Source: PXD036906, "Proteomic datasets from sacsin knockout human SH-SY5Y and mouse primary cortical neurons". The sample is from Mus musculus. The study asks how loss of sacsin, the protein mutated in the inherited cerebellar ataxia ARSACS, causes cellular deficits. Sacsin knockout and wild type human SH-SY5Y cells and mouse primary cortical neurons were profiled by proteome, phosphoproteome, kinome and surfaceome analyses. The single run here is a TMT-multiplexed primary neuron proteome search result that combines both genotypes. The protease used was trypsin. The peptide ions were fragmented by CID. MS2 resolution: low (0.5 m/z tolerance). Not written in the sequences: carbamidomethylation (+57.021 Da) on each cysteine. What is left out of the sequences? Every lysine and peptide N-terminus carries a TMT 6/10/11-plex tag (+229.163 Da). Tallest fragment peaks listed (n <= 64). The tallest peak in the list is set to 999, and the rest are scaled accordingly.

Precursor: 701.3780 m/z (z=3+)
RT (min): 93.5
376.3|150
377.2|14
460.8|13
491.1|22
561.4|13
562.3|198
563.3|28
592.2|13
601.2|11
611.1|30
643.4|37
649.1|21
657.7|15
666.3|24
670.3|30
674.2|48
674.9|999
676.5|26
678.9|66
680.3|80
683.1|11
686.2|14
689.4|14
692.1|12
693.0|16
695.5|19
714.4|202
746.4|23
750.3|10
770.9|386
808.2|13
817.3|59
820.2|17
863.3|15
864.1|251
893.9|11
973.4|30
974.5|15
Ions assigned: y1 +K (376.3), y2 +W (562.3), y4 +AL (746.4), b12^2 (678.9), b13^2 +A (714.4), b14^2 +L (770.9), b15^2 +W (864.1), y1+i (377.2), y2+i (563.3)
Call: EEVTEPGGAGEAALWK
Reliability: probable, 90%
Mods: only the fixed ones
Molecular formula: C88[13C]8H150N20[15N]2O30
Calculated monoisotopic mass: 2101.1097 Da
Error: +1.2 ppm
Matched intensity: 45%
Bond coverage: 4 of 15
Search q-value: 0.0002
Taxon: Mus musculus